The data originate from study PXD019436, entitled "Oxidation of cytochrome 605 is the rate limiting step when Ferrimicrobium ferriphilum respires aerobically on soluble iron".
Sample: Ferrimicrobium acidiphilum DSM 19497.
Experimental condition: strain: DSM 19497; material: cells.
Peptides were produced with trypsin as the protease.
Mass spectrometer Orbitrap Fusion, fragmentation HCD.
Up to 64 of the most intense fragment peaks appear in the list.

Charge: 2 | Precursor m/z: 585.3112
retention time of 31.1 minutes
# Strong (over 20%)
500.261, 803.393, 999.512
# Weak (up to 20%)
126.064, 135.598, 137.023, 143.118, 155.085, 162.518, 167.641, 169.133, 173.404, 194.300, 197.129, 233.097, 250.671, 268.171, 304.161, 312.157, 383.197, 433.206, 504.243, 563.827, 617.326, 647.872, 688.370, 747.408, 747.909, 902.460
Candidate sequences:
1. GLPVDALAEER - 99%
Modified residues: none
Formula: C50H84N14O18
Theoretical neutral mass: 1168.6088 Da
Explained intensity: 76%
Protein's organism: Ferrimicrobium acidiphilum
Measured neutral mass: 1168.608 Da
Order not fixed by the main ion series: G1-L2, E10-R11
Peak identities:
a2 143.118
internal-PV-CO 169.133
internal-PV 197.129
b3 268.171
y2 304.161
internal-PVD 312.157
internal-PVDA 383.197
y3 433.206
y9 2+ 500.261
y4 504.243
y5 617.326
y6 688.370
y7 803.393
y8 902.460
y9 999.512